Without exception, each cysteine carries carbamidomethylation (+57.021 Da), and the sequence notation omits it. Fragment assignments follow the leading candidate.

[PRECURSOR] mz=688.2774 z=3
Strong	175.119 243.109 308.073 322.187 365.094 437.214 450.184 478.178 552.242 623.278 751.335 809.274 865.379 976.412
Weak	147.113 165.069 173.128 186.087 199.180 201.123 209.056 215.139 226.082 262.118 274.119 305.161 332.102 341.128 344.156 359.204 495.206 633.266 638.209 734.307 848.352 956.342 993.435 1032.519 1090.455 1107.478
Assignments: {"175.12": "y1", "322.19": "y2", "437.21": "y3", "552.24": "y4", "623.28": "y5", "751.34": "y6", "865.38": "y7", "993.44": "y8", "1107.48": "y9", "308.07": "b2", "365.09": "b3", "478.18": "b4", "638.21": "b5", "809.27": "b7", "956.34": "b8", "305.16": "y2-NH3", "734.31": "y6-NH3", "848.35": "y7-NH3", "976.41": "y8-NH3", "1090.46": "y9-NH3", "450.18": "a4", "243.11": "int. NQ", "262.12": "int. NF", "332.10": "int. CGN"}
Possible peptides:
- M[+15.9949]CGLCGNFNQNQADDFR: secure
Calculated mass: 2061.8091 Da
Precursor error: +0.6 ppm
Bonds covered: 14 of 16
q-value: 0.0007
Measured neutral mass: 2061.810 Da
Residues whose order the peaks leave open: M1-C2, G6-N7

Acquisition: Organism of origin: Capra hircus. Recorded for this sample: material: rumen fluid. The protein sample was treated with trypsin for digestion. MS instrument: Q Exactive HF.